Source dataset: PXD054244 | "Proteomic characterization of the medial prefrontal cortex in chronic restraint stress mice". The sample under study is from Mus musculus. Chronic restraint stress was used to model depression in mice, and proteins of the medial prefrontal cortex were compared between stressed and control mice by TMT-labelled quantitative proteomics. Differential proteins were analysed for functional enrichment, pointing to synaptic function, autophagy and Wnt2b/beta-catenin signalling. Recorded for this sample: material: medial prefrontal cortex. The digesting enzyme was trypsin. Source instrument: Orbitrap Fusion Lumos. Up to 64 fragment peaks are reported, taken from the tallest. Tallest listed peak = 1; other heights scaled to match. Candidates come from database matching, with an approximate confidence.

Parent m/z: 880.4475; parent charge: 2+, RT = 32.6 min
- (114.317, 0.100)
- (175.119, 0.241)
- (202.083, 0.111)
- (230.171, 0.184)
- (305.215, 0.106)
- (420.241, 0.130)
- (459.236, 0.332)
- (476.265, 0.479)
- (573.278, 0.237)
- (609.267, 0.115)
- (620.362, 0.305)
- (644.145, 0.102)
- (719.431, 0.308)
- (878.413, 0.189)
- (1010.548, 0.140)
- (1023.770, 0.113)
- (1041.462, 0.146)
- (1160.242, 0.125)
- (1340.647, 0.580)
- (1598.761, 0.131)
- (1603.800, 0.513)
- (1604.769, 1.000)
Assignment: (+304.21)-DTVVYQC(+57.02)NPGFR (99%)
PTMs: a TMTpro tag on the N-terminus and carbamidomethylation on C7
Molecular formula: C71[13C]7H119N19[15N]2O23S
Calculated monoisotopic mass: 1758.8684 Da
Backbone bonds with an ion: 6 of 11
Observed mass: 1758.880 Da
Order not fixed by the main ion series: T2-V3, Y5-Q6, C7-N8, P9-F11
Assignments: y1+ at 175.12, cleaved tag at 305.22, b1+ at 420.24, y4-NH3+ at 459.24, y4+ at 476.27, y5-NH3+ at 573.28, b3+ at 620.36, b4+ at 719.43, b6+ at 1010.55, y8+ at 1041.46, y11+ at 1340.65